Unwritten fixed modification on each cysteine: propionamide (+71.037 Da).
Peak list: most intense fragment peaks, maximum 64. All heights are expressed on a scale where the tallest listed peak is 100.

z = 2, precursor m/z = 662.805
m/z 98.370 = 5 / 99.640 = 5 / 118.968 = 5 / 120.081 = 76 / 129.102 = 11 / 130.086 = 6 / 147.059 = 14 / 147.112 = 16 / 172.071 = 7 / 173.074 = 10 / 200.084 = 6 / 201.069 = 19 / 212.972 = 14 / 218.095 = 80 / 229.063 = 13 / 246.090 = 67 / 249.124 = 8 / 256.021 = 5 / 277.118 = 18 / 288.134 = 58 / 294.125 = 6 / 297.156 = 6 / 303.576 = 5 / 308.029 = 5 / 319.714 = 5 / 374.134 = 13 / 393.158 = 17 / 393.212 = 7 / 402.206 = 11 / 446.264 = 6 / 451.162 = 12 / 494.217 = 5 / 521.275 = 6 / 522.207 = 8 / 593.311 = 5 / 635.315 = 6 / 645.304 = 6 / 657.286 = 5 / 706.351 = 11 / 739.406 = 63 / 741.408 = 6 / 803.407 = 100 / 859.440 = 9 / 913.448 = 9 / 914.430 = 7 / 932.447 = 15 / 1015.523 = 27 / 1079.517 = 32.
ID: ACFEPANQM(ox)VK
ID confidence: 99%
Calculated monoisotopic mass: 1323.5951 Da
Intensity explained: 70%
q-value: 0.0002
Observed mass: 1323.595 Da
Termini: one end was not made by the enzyme
Fragment matches: 120.081 is imm(F); 129.102 is y1-18; 130.086 is y1-17; 147.112 is y1; 218.095 is a2; 246.090 is b2; 249.124 is int. FE-28; 277.118 is int. FE; 393.158 is b3; 393.212 is y3; 402.206 is y7^2+; 451.162 is int. CFE; 521.275 is y4; 635.315 is y5; 706.351 is y6; 739.406 is y7-64; 803.407 is y7; 914.430 is y8-18; 932.447 is y8; 1015.523 is y9-64; 1079.517 is y9

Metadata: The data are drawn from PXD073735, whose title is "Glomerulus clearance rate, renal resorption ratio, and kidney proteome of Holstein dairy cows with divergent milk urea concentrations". This sample is of Bos taurus origin. Proteolysis was carried out with trypsin. MS/MS acquired on Q Exactive HF.